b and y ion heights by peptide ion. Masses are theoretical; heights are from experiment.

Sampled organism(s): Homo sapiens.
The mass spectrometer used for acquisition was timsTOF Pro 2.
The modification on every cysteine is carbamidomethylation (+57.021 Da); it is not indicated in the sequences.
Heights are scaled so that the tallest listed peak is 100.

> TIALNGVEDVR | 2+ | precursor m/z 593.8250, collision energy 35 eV
215.1390 59 b2
274.1874 71 y2
286.1761 84 b3
389.2143 42 y3
399.2602 46 b4
518.2569 21 y4
617.3253 25 y5
674.3468 97 y6
788.3897 100 y7
798.4356 14 b8
901.4738 57 y8
972.5109 51 y9

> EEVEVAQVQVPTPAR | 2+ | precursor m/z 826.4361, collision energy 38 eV
259.0925 49 b2
343.2088 45 y3
358.1609 61 b3
487.2035 52 b4
541.3093 60 y5
586.2719 29 b5
640.3777 65 y6
657.3090 42 b6
768.4363 57 y7
785.3676 16 b7
867.5047 50 y8
884.4360 18 b8
995.5632 79 y9
1012.4946 16 b9
1066.6003 100 y10
1111.5630 9 b10
1165.6688 34 y11
1208.6157 21 b11
1294.7114 13 y12

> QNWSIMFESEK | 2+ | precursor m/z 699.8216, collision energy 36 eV
243.1088 73 b2
276.1554 62 y2
363.1874 57 y3
429.1881 54 b3
492.2300 100 y4
639.2985 53 y5
770.3389 51 y6
883.4230 42 y7
970.4550 59 y8
1156.5343 54 y9
1270.5773 44 y10

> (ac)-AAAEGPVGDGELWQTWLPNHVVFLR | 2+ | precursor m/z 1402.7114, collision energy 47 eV
770.4672 90 y6
867.3843 100 b10
981.5629 49 y8
1094.6470 41 y9
1280.7262 39 y10

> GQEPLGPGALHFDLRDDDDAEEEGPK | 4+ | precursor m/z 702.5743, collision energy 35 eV
301.1870 64 y3
315.1299 68 b3
430.2296 65 y4
559.2722 19 y5
688.2841 7 y12^2+
744.8260 80 y13^2+
759.3519 13 y7
874.3788 49 y8
875.8738 44 y15^2+
944.4032 100 y16^2+
967.4556 37 b18^2+
1000.9453 48 y17^2+
1064.9745 55 y19^2+
1113.5009 43 y20^2+
1142.0116 56 y21^2+
1219.4597 67 y11

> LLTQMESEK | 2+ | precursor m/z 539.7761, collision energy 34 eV
227.1754 64 b2
276.1554 61 y2
363.1874 86 y3
492.2300 76 y4
623.2705 27 y5
751.3291 100 y6
803.3968 34 b7
852.3768 53 y7
932.4393 42 b8
965.4608 45 y8

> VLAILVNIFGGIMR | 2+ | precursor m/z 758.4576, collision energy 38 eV
284.1969 77 b3
397.2809 87 b4
476.2650 68 y4
510.3650 58 b5
533.2864 59 y5
609.4334 43 b6
680.3549 100 y6
793.4389 59 y7
907.4818 35 y8
1006.5502 12 y9
1119.6343 24 y10
1232.7184 63 y11
1303.7555 71 y12

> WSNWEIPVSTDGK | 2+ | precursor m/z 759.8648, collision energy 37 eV
274.1186 56 b2
388.1615 48 b3
420.2089 37 y4
507.2409 58 y5
574.2408 71 b4
606.3093 36 y6
703.2834 46 b5
703.3621 100 y7
816.3675 41 b6
816.4462 48 y8
945.4888 62 y9
1131.5681 42 y10
1245.6110 38 y11
1372.6168 50 b12

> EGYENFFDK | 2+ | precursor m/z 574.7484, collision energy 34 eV
262.1397 68 y2
409.2082 65 y3
556.2766 100 y4
670.3195 46 y5
799.3621 13 y6
962.4254 74 y7
1002.3840 60 b8
1019.4469 63 y8

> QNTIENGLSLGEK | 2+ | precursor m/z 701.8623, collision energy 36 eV
333.1768 94 y3
344.1565 44 b3
457.2405 100 b4
533.2930 25 y5
703.3985 36 y7
817.4414 81 y8
946.4840 28 y9
957.4636 88 b9
1127.5691 11 b11
1160.6157 14 y11